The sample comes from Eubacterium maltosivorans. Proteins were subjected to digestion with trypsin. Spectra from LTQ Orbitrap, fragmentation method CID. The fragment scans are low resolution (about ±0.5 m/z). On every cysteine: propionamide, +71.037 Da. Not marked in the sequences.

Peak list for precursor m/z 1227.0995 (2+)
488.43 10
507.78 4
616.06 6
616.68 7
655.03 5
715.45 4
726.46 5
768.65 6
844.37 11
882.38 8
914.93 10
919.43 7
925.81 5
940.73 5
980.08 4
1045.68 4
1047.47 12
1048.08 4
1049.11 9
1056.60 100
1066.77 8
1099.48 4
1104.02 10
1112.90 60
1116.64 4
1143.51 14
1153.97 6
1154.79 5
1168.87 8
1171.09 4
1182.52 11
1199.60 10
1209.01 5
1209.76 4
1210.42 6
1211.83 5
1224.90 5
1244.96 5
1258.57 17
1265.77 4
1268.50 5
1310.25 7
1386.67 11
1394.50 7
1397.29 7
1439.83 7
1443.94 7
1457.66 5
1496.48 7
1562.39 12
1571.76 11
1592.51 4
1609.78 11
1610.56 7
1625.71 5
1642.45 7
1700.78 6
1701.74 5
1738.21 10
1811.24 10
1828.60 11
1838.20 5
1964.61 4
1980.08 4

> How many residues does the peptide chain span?
22 amino acid residues.

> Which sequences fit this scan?
VEIPADWANAQDEAVEVKDEPK - confident, 99%

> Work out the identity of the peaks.
y6 at 715.45; y7 at 844.37; b8 at 882.38; y16^2 at 914.93; y19-H2O^2 at 1047.47; y19^2 at 1056.60; y20-H2O^2 at 1104.02; y20^2 at 1112.90; y10 at 1143.51; b21^2 at 1153.97; y11 at 1258.57; y12 at 1386.67; y13 at 1457.66; y14 at 1571.76; b15 at 1609.78; y15-NH3 at 1625.71

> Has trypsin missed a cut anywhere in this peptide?
1 missed, following K18.